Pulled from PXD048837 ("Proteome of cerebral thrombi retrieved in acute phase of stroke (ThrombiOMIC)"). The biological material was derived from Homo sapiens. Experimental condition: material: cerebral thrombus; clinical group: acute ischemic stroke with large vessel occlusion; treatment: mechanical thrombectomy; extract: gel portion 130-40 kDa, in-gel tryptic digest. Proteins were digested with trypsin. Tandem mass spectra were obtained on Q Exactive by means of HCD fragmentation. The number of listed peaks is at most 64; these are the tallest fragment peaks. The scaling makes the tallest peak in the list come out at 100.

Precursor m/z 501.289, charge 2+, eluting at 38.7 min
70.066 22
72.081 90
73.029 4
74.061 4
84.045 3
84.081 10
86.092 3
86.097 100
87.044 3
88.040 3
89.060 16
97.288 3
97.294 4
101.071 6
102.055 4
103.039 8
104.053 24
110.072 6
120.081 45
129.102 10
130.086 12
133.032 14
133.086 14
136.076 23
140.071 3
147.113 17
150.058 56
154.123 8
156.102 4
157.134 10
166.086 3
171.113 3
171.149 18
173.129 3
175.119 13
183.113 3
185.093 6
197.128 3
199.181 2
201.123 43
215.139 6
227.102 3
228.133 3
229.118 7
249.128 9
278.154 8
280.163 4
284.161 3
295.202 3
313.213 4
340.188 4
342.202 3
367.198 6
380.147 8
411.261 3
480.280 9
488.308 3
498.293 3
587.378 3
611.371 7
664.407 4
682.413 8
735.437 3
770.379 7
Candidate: SPVTLLAAVM
Probability correct: 99%
Molecular formula: C45H80N10O13S
Theoretical neutral mass: 1000.5627 Da
Backbone bonds with an ion: 7 of 9
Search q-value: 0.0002
Source protein: Lipopolysaccharide-binding protein (LBP, P18428)
Peptide ends: one end was not made by the enzyme
Assigned peaks: y(1)+ = 150.058 | y(2)+ = 249.128 | b(2)+ = 185.093 | b(3)+ = 284.161 | b(5)+ = 498.293 | b(6)+ = 611.371 | b(7)+ = 682.413 | b(4)-H2O+ = 367.198 | b(5)-H2O+ = 480.280 | b(7)-H2O+ = 664.407 | b(8)-H2O+ = 735.437 | AV internal = 171.113 | VT-CO internal = 173.129 | VT-H2O internal = 183.113 | PV internal = 197.128 | VT internal = 201.123 | TL internal = 215.139 | PVTL internal = 411.261 | immonium P = 70.066 | immonium V = 72.081 | immonium T = 74.061 | immonium L/I = 86.097 | immonium M = 104.053